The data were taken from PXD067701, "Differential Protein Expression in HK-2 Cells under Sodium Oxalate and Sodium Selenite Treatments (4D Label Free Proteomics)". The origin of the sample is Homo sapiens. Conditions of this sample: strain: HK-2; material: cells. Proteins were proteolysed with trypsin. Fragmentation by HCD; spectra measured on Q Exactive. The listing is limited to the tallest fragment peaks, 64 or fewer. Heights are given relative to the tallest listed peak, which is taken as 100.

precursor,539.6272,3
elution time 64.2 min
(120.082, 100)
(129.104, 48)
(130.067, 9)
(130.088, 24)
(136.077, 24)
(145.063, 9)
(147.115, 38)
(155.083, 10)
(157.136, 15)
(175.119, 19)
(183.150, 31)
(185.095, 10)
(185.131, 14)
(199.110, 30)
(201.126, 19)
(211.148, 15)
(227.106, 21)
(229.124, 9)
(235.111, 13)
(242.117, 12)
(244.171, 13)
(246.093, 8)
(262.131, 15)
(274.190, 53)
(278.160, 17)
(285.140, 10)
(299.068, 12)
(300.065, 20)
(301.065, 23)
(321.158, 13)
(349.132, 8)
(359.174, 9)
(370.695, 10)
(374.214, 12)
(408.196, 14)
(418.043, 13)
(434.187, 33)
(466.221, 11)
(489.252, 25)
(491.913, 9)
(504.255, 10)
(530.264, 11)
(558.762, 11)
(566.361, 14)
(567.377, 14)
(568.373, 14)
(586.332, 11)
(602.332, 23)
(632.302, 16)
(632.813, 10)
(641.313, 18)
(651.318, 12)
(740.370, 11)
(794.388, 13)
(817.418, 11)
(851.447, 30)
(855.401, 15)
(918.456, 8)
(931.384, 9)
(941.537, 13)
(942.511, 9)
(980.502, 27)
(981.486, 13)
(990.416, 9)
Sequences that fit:
- MNIQLVTSQIDAQR (90%)
Modified residues: none | Precursor mass error: +15.2 ppm | Intensity explained: 8% | Precursor neutral mass: 1615.860 Da | Termini: one end was not made by the enzyme | Order taken from the database: M1-N2, Q4-V6, S8-Q9, I10-D11, A12-Q13
Marked peaks: 175.119 y1, 246.093 b2, 359.174 b3, 374.214 y3, 602.332 y5, 817.418 y7, 918.456 y8